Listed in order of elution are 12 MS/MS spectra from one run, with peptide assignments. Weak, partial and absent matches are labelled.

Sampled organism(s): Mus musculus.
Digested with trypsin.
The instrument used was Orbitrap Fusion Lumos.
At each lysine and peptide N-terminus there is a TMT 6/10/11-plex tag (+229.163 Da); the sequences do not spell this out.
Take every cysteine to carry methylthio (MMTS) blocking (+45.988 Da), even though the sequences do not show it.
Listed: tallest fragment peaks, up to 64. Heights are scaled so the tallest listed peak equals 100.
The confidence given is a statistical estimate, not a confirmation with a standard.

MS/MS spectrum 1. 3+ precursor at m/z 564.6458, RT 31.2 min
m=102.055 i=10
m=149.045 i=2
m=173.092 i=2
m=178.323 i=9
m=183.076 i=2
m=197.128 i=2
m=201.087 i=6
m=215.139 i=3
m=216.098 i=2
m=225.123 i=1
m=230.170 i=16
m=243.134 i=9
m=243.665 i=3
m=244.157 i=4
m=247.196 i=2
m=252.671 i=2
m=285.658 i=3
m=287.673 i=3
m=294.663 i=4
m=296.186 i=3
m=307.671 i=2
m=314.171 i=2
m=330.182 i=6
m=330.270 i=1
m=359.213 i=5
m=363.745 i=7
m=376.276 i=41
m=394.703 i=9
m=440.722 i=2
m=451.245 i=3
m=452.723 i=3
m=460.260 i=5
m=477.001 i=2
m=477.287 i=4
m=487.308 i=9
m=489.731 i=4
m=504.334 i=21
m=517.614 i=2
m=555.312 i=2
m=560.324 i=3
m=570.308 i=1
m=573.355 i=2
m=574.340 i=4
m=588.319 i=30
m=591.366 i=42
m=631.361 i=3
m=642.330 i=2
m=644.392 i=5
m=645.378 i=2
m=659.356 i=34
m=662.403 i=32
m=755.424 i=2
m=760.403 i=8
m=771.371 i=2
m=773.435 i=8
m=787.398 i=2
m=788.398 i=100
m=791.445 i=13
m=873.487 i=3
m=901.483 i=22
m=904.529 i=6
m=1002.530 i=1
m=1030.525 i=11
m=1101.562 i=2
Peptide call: ETQAELEASQK
Estimated probability: 0.99
Modifications: only the fixed ones; Protein: Myosin-4 (Myh4, Q5SX39); Observed mass: 1690.916 Da; Termini: one end was not made by the enzyme
Peak assignments:
102.055	imm. E
173.092	int AE-CO
183.076	int AE-H2O
201.087	int AE
215.139	int EL-CO
216.098	int SQ
225.123	int EL-H2O
230.170	cleaved tag
243.134	int EL
244.157	y2-NH3++
252.671	y2++
287.673	y3-NH3++
296.186	y3++
314.171	int AEL
359.213	b1
376.276	y1
460.260	b2
487.308	y2-NH3
504.334	y2
560.324	a3
570.308	b3-H2O
573.355	y3-H2O
574.340	y3-NH3
588.319	b3
591.366	y3
631.361	a4
642.330	b4-NH3
644.392	y4-H2O
645.378	y4-NH3
659.356	b4
662.403	y4
760.403	a5
771.371	b5-NH3
773.435	y5-H2O
788.398	b5
791.445	y5
873.487	a6
901.483	b6
904.529	y6
1002.530	a7
1030.525	b7
1101.562	b8

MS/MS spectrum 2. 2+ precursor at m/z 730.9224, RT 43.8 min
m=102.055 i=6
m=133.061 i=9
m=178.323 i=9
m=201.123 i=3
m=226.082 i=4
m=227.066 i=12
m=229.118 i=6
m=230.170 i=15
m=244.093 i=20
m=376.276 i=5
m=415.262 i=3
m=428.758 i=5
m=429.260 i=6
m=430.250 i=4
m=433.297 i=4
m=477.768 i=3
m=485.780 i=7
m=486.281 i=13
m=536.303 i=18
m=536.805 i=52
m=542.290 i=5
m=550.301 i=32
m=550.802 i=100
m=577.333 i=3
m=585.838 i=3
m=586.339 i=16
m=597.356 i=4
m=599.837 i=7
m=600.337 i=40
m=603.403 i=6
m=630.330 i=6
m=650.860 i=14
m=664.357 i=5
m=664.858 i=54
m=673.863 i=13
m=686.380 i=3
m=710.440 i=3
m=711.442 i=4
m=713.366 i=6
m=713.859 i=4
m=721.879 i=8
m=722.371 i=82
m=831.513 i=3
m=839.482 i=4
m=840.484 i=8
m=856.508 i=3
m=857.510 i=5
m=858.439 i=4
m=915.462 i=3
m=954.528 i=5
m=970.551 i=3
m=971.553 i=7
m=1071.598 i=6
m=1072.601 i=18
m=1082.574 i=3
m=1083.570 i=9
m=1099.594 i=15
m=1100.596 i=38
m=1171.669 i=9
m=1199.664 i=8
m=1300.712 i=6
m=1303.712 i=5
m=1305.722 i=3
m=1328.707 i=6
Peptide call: AQ[Deamidated]AEVEGLGK
Estimated probability: 0.60
Alternatives: another sequence or form [0.40]
Observed mass: 1459.830 Da
Peak assignments:
102.055	imm. E
230.170	cleaved tag
376.276	y1
430.250	b2
433.297	y2
603.403	y4
630.330	b4
831.513	y6
858.439	b6
915.462	b7

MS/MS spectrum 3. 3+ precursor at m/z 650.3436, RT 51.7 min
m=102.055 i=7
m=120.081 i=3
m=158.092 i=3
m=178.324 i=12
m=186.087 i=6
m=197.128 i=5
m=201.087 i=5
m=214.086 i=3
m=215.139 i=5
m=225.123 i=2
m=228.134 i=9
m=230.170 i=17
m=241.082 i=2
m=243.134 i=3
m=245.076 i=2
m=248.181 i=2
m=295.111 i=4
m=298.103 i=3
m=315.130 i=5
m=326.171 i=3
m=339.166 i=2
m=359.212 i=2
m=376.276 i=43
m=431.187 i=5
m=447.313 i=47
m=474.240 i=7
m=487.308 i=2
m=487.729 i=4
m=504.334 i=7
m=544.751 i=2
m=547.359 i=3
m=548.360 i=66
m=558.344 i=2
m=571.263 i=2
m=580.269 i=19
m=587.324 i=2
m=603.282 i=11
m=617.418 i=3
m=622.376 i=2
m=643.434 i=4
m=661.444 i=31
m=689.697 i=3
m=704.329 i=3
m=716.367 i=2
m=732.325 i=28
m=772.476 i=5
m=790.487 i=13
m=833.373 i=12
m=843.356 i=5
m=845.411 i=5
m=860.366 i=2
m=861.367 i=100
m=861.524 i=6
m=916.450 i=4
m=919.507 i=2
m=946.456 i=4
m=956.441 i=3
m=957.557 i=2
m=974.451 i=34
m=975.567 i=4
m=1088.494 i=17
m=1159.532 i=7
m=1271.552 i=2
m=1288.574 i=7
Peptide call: EDEEEINAELTAK
Estimated probability: 0.99
Modifications: only the fixed ones; Observed mass: 1948.009 Da; Termini: one end was not made by the enzyme
Peak assignments:
102.055	imm. E
158.092	int NA-CO
186.087	int NA
197.128	int LT-H2O
201.087	int AE
215.139	int LT
225.123	int EI-H2O
228.134	int IN
230.170	cleaved tag
243.134	int EI
245.076	int DE
315.130	int NAE
359.212	b1
376.276	y1
447.313	y2
474.240	b2
548.360	y3
603.282	b3
643.434	y4-H2O
661.444	y4
704.329	a4
732.325	b4
772.476	y5-H2O
790.487	y5
833.373	a5
843.356	b5-H2O
861.367	b5
861.524	y6
946.456	a6
956.441	b6-H2O
957.557	y7-H2O
974.451	b6
975.567	y7
1088.494	b7
1159.532	b8
1271.552	b9-NH3
1288.574	b9

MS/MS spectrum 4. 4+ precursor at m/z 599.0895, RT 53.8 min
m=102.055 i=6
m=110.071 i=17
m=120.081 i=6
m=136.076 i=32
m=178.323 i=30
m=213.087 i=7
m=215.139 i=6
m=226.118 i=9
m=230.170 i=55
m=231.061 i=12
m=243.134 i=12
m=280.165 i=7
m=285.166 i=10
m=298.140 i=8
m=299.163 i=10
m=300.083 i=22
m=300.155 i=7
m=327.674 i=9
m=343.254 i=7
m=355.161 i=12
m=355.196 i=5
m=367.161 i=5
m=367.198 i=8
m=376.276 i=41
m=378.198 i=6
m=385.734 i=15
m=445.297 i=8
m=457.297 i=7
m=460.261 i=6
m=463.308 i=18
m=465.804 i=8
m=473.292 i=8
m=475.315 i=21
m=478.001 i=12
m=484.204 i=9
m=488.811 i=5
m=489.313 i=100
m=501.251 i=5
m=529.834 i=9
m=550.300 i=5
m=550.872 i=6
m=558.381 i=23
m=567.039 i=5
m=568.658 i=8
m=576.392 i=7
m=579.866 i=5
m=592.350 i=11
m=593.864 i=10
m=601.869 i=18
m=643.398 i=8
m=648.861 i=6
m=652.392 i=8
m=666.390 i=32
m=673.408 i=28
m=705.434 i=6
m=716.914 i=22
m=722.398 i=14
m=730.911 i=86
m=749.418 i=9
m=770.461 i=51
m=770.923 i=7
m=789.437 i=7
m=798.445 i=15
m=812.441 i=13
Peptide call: LNYKPQEEYPD[Dehydrated]LSK
Estimated probability: 0.55
Alternatives: LNYKPQEEYPDLS[Dehydrated]K [0.35]
Protein: Creatine kinase M-type (Ckm, P07310); Observed mass: 2392.329 Da
Peak assignments for the first candidate:
102.055	imm. E
136.076	imm. Y
226.118	int PQ
230.170	cleaved tag
298.140	int D[Dehydrated]LS
343.254	b1
355.161	int PQE
376.276	y1
385.734	y5++
445.297	y2-H2O
457.297	b2
463.308	y2
484.204	int PQEE
489.313	b4++
558.381	y3-H2O
576.392	y3
601.869	b6++
666.390	b7++
673.408	y4
722.398	b8-NH3++
730.911	b8++
770.461	y5
798.445	parent+++
812.441	b9++

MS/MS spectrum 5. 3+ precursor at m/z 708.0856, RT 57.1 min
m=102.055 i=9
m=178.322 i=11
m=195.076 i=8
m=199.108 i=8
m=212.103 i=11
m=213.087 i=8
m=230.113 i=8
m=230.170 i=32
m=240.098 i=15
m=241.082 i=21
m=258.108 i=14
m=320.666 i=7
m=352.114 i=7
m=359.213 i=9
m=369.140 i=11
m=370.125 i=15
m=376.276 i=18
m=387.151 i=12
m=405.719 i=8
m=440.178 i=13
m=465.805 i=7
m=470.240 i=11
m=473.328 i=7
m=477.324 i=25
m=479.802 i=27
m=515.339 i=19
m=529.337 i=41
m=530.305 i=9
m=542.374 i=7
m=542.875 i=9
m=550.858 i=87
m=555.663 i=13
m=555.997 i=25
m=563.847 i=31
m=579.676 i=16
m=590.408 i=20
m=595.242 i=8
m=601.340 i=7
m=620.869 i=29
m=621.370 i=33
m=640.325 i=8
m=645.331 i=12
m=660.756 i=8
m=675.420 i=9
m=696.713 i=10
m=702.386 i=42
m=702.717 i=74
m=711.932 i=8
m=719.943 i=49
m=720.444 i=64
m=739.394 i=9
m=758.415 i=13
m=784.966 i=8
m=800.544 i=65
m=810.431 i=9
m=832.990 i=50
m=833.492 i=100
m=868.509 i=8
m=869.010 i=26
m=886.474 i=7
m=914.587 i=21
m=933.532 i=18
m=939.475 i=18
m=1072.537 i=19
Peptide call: ELEKVCNPIITK via the M+2 peak
Estimated probability: 0.98
Modifications: only the fixed ones; Protein: Heat shock cognate 71 kDa protein (Hspa8, P63017); Observed mass: 2121.235 Da (M+2 peak)
Peak assignments:
102.055	imm. E
230.170	cleaved tag
359.213	b1
376.276	y1
477.324	y2
479.802	b4++
529.337	b5++
590.408	y3
601.340	b3
800.544	y5
914.587	y6

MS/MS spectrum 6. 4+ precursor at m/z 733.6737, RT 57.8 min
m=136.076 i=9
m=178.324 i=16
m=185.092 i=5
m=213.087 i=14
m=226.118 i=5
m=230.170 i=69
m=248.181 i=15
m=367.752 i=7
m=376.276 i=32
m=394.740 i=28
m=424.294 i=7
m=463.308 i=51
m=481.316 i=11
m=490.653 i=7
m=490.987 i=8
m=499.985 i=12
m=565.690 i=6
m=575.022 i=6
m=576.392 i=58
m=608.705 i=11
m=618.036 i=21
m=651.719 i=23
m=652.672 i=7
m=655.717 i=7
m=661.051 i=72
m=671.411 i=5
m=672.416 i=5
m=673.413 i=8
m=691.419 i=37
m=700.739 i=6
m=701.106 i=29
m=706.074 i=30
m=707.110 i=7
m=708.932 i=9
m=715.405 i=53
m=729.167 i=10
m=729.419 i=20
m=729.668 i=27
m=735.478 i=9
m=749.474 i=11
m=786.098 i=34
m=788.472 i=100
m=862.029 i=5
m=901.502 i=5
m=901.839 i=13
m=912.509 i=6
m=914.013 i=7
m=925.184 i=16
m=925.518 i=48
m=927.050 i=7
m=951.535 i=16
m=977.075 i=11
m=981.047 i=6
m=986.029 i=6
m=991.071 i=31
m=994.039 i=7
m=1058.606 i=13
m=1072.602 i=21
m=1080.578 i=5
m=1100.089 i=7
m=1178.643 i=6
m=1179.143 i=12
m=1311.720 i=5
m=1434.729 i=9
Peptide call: no reliable match
Observed mass: 2930.666 Da

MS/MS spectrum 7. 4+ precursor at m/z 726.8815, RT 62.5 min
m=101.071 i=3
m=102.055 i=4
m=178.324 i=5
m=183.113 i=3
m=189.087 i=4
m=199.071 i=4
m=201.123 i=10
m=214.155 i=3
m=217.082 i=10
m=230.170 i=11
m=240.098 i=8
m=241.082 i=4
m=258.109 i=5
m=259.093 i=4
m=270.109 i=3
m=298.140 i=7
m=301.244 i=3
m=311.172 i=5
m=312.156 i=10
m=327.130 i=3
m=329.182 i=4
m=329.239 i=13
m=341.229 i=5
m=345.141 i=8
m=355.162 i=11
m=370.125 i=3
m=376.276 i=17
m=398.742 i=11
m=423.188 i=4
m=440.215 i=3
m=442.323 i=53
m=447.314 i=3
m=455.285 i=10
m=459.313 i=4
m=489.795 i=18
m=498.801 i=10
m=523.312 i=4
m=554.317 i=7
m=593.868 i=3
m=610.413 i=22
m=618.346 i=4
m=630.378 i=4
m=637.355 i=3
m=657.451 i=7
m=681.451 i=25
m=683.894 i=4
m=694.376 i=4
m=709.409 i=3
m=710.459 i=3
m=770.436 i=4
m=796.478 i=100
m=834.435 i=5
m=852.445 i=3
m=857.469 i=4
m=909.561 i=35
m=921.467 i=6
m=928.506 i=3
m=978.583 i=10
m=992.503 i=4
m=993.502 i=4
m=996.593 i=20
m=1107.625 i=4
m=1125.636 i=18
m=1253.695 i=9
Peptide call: VIPAADLSEQISTAGTEAS[Dehydrated]GTGNM[Oxidation]K
Estimated probability: 0.70
Alternatives: VIPAADLSEQISTAGTEASGT[Dehydrated]GNM[Oxidation]K [0.15]; another sequence or form [0.15]
Observed mass: 2903.497 Da
Peak assignments for the first candidate:
101.071	imm. Q
102.055	imm. E
183.113	int LS-H2O
189.087	int ST
199.071	int SE-H2O
201.123	int LS
217.082	int SE
230.170	cleaved tag
240.098	int EQ-H2O
258.109	int EQ
270.109	int EAS[Dehydrated]
301.244	a1
311.172	int QIS-H2O
327.130	int EAS[Dehydrated]G
329.182	int QIS
329.239	b1
345.141	int SEQ
355.162	int PAAD
376.276	y1
442.323	b2
459.313	y2-CH4SO
523.312	y2
610.413	b4
630.378	y4-CH4SO
637.355	y3
681.451	b5
694.376	y4
796.478	b6
834.435	y6-H2O
852.445	y6
857.469	y7-CH4SO
909.561	b7
921.467	y7
928.506	y8-CH4SO
978.583	b8-H2O
992.503	y8
993.502	y8 M+1
996.593	b8
1107.625	b9-H2O
1125.636	b9
1253.695	b10

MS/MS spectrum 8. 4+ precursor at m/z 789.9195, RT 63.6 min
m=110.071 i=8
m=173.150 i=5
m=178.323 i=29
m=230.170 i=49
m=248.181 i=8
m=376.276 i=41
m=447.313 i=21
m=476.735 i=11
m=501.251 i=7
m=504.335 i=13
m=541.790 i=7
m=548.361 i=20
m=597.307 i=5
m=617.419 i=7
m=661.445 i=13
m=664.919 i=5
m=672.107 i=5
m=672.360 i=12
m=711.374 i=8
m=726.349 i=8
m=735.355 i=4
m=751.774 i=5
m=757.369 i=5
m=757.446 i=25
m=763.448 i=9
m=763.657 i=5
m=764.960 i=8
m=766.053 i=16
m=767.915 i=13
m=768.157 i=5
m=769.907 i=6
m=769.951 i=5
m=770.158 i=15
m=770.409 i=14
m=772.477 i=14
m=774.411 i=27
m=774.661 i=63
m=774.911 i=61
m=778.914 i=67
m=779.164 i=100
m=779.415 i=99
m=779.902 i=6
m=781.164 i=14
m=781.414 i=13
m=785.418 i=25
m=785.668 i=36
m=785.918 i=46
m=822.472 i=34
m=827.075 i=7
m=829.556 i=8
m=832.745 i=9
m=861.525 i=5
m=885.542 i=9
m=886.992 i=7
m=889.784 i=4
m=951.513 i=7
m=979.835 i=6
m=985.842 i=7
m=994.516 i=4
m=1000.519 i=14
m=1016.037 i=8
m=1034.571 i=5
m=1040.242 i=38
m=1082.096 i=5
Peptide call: unidentified
Observed mass: 3155.649 Da

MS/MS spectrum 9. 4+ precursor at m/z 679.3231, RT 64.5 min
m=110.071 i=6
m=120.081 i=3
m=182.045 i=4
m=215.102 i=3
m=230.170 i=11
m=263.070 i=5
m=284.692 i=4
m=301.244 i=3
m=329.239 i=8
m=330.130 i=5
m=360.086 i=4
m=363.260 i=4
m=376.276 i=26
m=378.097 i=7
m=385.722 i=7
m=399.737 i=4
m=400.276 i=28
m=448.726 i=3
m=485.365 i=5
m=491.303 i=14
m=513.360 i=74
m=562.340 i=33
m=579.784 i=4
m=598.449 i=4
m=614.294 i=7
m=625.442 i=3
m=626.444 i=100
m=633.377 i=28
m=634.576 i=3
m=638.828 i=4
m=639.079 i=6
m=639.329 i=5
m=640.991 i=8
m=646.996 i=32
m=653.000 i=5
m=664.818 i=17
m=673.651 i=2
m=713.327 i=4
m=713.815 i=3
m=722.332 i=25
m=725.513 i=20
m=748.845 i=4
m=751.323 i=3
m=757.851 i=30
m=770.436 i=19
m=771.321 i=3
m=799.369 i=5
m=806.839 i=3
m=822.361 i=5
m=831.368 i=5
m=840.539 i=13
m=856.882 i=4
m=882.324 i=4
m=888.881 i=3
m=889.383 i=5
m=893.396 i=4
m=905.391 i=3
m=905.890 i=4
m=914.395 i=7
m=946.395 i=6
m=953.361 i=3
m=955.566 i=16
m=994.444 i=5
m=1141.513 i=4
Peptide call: VAILVDDMADTCGTICHAADK via the M+2 peak
Estimated probability: 0.99
Modifications: only the fixed ones; Observed mass: 2713.263 Da (M+2 peak)
Peak assignments:
110.071	imm. H
215.102	int VD
230.170	cleaved tag
301.244	a1
329.239	b1
330.130	int VDD
376.276	y1
385.722	y5++
400.276	b2
485.365	a3
491.303	y2
513.360	b3
562.340	y3
598.449	a4
626.444	b4
633.377	y4
725.513	b5
770.436	y5
840.539	b6
955.566	b7

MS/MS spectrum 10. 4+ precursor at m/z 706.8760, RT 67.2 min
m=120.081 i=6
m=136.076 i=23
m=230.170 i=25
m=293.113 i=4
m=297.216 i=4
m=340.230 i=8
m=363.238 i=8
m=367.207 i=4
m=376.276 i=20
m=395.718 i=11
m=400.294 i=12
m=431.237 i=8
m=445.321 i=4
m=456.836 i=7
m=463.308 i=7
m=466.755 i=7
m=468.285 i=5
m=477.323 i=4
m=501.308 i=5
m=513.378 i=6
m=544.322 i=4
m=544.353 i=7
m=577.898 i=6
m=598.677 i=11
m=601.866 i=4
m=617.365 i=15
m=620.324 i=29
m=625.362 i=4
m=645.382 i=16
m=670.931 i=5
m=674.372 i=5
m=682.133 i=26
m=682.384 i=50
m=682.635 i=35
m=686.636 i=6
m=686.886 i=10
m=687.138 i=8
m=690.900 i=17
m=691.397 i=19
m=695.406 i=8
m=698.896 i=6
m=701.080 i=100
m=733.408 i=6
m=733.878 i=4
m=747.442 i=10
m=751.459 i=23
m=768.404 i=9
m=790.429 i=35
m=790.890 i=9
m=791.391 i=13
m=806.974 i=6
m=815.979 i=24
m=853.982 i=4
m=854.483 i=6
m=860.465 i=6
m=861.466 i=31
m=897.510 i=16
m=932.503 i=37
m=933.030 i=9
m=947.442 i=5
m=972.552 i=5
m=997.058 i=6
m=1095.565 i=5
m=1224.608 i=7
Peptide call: FQDLGAAYEVLSDS[Phospho]EKRK via the M+1 peak
Estimated probability: 0.95
Modifications: phosphorylation on S14; Protein: DnaJ homolog subfamily B member 11 (Dnajb11, Q99KV1); Observed mass: 2823.475 Da (M+1 peak)
Peak assignments:
120.081	imm. F
136.076	imm. Y
230.170	cleaved tag
293.113	int YE
297.216	y3+++
340.230	y4+++
376.276	y1
445.321	y3++
544.353	y5-H3PO4++
601.866	y6-H3PO4++
620.324	b3
645.382	y7-H3PO4++
682.133	parent-H3PO4++++
682.384	parent-H3PO4++++ M+1
682.635	parent-H3PO4++++ M+2
733.408	b4
751.459	y9-H3PO4++
790.429	b5
815.979	y10-H3PO4++
861.466	b6
897.510	y11-H3PO4++
932.503	b7
933.030	y12-H3PO4++
997.058	y14-H3PO4++
1095.565	b8
1224.608	b9

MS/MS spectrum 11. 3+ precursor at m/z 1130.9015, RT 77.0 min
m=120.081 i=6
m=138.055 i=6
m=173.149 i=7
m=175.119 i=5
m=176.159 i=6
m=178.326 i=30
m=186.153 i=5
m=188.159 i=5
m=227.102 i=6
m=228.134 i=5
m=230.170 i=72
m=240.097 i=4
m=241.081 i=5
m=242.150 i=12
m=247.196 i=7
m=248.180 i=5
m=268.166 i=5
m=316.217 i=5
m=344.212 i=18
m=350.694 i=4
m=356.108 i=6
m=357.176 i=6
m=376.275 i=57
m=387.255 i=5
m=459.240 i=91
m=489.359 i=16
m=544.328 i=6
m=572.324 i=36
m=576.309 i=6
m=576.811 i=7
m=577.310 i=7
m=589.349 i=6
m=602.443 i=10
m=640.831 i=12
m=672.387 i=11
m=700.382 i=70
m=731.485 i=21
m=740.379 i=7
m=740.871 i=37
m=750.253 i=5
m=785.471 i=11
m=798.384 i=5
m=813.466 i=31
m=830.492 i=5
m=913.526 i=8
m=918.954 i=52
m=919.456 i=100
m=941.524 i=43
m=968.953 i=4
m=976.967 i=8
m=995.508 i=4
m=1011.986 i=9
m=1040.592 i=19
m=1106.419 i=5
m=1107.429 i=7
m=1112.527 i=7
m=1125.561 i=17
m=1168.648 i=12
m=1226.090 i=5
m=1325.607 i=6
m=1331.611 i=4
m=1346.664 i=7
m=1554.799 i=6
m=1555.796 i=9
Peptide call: NDLQLQVQAEADGLADAEERCDQ[Deamidated]LIK
Estimated probability: 0.99
Modifications: deamidation on Q23; Protein: Myosin-4 (Myh4, Q5SX39); Observed mass: 3389.683 Da
Peak assignments:
228.134	int QV
230.170	cleaved tag
242.150	int LQ
316.217	a1
344.212	b1
357.176	int DLQ
376.275	y1
459.240	b2
489.359	y2
544.328	a3
572.324	b3
576.309	y7++
576.811	y7++ M+1
577.310	y7++ M+2
602.443	y3
640.831	y8++
672.387	a4
700.382	b4
731.485	y4
740.871	y10++
785.471	a5
798.384	y11++
813.466	b5
913.526	a6
918.954	y14++
919.456	y14++ M+1
941.524	b6
995.508	y6
1011.986	y16++
1040.592	b7
1168.648	b8
1554.799	b12
1555.796	b12 M+1

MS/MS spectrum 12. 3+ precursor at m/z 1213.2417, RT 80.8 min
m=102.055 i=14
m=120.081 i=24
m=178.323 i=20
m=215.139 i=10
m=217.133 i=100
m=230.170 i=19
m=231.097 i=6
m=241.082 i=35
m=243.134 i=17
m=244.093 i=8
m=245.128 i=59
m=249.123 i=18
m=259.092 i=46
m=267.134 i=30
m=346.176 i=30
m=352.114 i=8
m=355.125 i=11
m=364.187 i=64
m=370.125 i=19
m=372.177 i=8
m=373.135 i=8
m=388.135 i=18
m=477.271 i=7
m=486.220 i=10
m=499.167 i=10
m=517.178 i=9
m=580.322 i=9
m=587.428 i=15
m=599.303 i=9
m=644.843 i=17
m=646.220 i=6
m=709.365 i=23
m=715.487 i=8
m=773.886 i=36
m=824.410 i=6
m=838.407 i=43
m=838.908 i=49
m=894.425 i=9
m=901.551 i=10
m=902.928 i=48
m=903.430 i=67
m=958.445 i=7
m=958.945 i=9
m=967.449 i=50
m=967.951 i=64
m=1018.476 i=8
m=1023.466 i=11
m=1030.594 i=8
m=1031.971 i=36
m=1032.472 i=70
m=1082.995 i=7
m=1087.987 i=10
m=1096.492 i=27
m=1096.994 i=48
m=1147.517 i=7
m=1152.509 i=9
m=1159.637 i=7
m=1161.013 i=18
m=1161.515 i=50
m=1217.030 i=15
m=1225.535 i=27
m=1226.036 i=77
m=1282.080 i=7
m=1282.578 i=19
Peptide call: KQGEEEEEEEEEEEEEILEENLLPFT
Estimated probability: 0.99
Modifications: only the fixed ones; Protein: Histidine-rich calcium-binding protein (Hrc, Q9WVE4); Observed mass: 3636.703 Da; Termini: one end was not made by the enzyme
Peak assignments:
102.055	y1-H2O
120.081	imm. F
215.139	int EI-CO
217.133	int PF-CO
230.170	cleaved tag
231.097	int EE-CO
241.082	int EE-H2O
243.134	int EI
244.093	int EN
245.128	int PF
249.123	y2-H2O
259.092	int EE
267.134	y2
346.176	y3-H2O
355.125	int EEN-H2O
364.187	y3
370.125	int EEE-H2O
372.177	int EEI
373.135	int EEN
388.135	int EEE
477.271	y4
486.220	int LEEN
517.178	int EEEE
580.322	b6++
587.428	b1
644.843	b7++
709.365	b8++
715.487	b2
773.886	b9++
838.407	b10++
838.908	b10++ M+1
901.551	b4
902.928	b11++
903.430	b11++ M+1
958.445	b12-H2O++
958.945	b12-NH3++
967.449	b12++
967.951	b12++ M+1
1023.466	b13-NH3++
1030.594	b5
1031.971	b13++
1032.472	b13++ M+1
1087.987	b14-NH3++
1096.492	b14++
1096.994	b14++ M+1
1152.509	b15-NH3++
1159.637	b6
1161.013	b15++
1161.515	b15++ M+1
1217.030	b16-NH3++
1225.535	b16++
1226.036	b16++ M+1
1282.080	b17++
1282.578	b17++ M+1